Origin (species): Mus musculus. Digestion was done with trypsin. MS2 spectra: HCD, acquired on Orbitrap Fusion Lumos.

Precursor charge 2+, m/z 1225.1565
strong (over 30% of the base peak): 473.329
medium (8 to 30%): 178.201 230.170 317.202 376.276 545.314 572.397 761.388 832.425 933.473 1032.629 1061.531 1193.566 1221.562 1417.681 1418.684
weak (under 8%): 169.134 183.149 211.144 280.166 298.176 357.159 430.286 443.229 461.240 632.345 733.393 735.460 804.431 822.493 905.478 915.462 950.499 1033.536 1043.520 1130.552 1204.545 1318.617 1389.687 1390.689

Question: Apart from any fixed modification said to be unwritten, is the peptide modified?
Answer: Yep: a TMT 6/10/11-plex tag on the N-terminus, carbamidomethylation on C9 and a TMT 6/10/11-plex tag on K18.

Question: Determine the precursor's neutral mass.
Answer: The neutral mass is 2448.298 Da, from (m/z − 1.00728) × 2.

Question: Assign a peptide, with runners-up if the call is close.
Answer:
* (tmt)-SLDSEATQC(cam)PVPLSYVPK(tmt): 99%

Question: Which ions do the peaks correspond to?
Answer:
183.149 → internal-PL-CO
211.144 → internal-PL
230.170 → tag ion
280.166 → internal-PLS-H2O
298.176 → internal-PLS
317.202 → b1
357.159 → internal-C(cam)PV
376.276 → y1
430.286 → b2
461.240 → internal-PLSY
473.329 → y2
545.314 → b3
572.397 → y3
632.345 → b4
733.393 → a5
735.460 → y4
761.388 → b5
804.431 → a6
822.493 → y5
832.425 → b6
905.478 → a7
915.462 → b7-H2O
933.473 → b7
1032.629 → y7
1033.536 → a8
1043.520 → b8-H2O
1061.531 → b8
1193.566 → a9
1204.545 → b9-NH3
1221.562 → b9
1318.617 → b10
1389.687 → a11
1417.681 → b11
1418.684 → b11 13C

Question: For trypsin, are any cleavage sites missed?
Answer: Count: 0.

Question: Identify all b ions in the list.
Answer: b1, b2, b3, b4, b5, b6, b7, b8, b9, b10 and b11.

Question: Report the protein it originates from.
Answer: UDP-glucuronosyltransferase 1A1 (Ugt1a1, Q63886), residues 180 to 197; the same sequence is also encoded elsewhere (other genes: 1).